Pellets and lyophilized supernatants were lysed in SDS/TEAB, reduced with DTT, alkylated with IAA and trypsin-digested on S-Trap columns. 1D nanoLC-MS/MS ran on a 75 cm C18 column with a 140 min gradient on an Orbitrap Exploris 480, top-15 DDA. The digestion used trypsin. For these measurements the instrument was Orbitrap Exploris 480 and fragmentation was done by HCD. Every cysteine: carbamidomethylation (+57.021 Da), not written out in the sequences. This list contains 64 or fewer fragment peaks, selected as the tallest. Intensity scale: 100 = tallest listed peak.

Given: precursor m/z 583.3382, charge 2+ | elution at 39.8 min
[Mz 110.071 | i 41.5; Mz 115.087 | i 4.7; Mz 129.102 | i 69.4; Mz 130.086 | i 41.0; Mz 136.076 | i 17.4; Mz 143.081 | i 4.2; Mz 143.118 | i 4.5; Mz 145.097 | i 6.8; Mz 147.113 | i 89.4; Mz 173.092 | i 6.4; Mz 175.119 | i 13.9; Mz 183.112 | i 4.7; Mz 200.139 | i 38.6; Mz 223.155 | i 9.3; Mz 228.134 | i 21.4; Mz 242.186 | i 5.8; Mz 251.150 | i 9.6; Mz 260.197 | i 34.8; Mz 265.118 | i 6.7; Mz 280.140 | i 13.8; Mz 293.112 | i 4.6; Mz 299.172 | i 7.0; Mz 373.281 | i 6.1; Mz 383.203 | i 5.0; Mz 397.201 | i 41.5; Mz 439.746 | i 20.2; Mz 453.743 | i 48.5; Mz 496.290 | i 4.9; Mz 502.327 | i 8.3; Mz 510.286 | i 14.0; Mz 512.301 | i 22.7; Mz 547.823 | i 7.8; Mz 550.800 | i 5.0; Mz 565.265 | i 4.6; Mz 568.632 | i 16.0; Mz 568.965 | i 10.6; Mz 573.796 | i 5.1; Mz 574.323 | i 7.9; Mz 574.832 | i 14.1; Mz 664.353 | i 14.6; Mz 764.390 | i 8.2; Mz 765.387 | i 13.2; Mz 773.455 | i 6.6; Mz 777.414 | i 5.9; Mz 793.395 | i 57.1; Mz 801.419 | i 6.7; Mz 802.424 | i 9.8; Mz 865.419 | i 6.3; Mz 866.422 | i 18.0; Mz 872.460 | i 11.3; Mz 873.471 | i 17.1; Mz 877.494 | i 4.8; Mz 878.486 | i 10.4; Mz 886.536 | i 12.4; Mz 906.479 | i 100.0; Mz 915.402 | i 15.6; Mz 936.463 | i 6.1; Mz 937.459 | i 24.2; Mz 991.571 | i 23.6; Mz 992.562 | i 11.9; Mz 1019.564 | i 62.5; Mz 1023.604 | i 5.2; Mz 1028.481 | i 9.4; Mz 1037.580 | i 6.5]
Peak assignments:
- 147.113: y1 +K
- 260.197: y2 +I
- 373.281: y3 +I
- 502.327: y4 +E
- 773.455: y6 +RD
- 886.536: y7 +I
- 1023.604: y8 +H
- 512.301: y8(2+)
- 547.823: y9(2+) +A
- 143.081: b2 +AA
- 280.140: b3 +H
- 664.353: b6 +IRD
- 793.395: b7 +E
- 397.201: b7(2+)
- 906.479: b8 +I
- 453.743: b8(2+)
- 1019.564: b9 +I
- 510.286: b9(2+)
- 129.102: y1-18
- 130.086: y1-17
- 242.186: y2-18
- 115.087: a2
- 878.486: a8
- 991.571: a9
- 223.155: int(HI-28)
- 251.150: int(HI)
- 110.071: H immonium
Sequence: AAHIRDEIIK, 0.99
Elemental formula: C51H88N16O15 | Calculated monoisotopic mass: 1164.6615 Da | Mass error: +0.3 ppm | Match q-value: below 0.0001 | Neutral mass: 1164.662 Da